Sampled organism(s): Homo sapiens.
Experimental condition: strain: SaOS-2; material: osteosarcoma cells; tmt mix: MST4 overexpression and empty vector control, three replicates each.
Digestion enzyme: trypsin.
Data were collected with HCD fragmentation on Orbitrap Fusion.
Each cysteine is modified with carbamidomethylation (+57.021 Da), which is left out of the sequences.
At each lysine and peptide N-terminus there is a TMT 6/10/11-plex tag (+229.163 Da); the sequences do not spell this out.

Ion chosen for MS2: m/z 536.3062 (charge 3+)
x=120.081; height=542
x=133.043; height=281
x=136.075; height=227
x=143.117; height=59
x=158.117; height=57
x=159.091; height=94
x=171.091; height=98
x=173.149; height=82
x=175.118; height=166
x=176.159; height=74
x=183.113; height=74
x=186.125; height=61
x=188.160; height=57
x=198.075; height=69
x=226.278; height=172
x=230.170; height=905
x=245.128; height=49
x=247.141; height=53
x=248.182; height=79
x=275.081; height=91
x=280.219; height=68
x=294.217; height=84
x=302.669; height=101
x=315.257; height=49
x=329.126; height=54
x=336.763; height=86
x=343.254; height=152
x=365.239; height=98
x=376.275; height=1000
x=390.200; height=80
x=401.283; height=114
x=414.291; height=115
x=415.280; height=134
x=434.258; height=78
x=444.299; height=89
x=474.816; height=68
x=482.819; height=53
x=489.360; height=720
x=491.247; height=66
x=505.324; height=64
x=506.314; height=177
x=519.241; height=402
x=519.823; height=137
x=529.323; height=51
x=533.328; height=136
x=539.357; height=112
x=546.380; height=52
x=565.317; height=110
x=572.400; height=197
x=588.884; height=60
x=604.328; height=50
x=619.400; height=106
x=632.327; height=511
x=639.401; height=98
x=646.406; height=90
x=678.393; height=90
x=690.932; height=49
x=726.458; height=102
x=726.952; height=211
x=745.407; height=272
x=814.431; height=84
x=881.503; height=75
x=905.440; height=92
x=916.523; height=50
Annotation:
y1: 376.28
y2: 489.36
b1: 390.20
b2: 519.24
b3: 632.33
b4: 745.41
b5: 905.44
a2: 491.25
a3: 604.33
imm C(cam): 133.04
intact tag: 230.17
Leading candidate: CEILCNVIK
How sure: 0.99
Other candidates: none
Modifications: only the fixed ones
Calculated mass: 1605.8988 Da
Share of listed intensity explained: 44%
Bond coverage: 7 of 8
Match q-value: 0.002
Protein: Peroxisomal ATPase PEX1 (PEX1, O43933)
Location: 746-754
Protein's organism: Homo sapiens